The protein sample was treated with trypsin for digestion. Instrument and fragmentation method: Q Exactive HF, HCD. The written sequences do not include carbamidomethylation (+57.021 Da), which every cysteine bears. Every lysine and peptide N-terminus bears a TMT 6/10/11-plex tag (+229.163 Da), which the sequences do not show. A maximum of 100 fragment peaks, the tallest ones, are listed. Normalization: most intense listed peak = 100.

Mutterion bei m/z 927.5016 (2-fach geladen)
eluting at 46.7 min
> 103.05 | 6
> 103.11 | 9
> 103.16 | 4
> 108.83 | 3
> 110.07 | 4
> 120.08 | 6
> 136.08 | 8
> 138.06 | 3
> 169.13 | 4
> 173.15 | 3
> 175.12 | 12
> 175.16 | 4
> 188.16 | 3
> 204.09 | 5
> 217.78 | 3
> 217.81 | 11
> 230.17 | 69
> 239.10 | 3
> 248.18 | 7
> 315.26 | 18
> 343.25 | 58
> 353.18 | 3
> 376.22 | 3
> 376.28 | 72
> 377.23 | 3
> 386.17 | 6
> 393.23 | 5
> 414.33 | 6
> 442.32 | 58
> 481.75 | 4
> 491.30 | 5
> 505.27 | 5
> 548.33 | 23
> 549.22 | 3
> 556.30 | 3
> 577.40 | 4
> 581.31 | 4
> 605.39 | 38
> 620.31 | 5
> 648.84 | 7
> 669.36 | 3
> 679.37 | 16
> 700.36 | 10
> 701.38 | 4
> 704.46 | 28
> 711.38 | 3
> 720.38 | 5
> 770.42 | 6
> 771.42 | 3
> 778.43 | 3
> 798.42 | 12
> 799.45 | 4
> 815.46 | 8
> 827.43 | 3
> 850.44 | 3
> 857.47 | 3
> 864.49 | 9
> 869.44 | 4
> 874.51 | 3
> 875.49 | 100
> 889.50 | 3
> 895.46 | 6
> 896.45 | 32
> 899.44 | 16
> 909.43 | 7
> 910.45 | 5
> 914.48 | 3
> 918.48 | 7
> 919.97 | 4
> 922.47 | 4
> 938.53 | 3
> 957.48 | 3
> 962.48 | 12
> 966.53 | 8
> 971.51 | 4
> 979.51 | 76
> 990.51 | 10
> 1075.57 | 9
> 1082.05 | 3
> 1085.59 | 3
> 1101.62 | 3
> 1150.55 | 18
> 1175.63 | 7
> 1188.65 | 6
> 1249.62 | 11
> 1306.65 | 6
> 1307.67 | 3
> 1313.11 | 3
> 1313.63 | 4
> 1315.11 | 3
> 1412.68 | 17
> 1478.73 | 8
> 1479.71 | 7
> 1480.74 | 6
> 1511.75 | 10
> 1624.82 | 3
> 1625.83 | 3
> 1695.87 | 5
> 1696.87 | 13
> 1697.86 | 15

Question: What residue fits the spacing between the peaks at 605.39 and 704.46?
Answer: A difference of 99.07 is observed; it matches valine (V), residue mass 99.07.

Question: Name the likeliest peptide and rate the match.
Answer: LVYVCDPVMGDK 99%

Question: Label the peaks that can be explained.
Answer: immonium Y at 136.08, cleaved tag at 230.17, a1 at 315.26, b1 at 343.25, y1 at 376.28, a2 at 414.33, b2 at 442.32, y2 at 491.30, y3 at 548.33, a3 at 577.40, b3 at 605.39, y4 at 679.37, b4 at 704.46, y5 at 778.43, y6-H2O at 857.47, b5 at 864.49, y6 at 875.49, b6 at 979.51, y7 at 990.51, y8 at 1150.55, b8 at 1175.63, y9 at 1249.62, y10 at 1412.68, b11 at 1478.73, y11 at 1511.75

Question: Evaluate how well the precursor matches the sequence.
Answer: Compared with the calculated m/z (927.4989), the error amounts to +2.9 ppm.

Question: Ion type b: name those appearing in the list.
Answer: b1, b2, b3, b4, b5, b6, b8 and b11.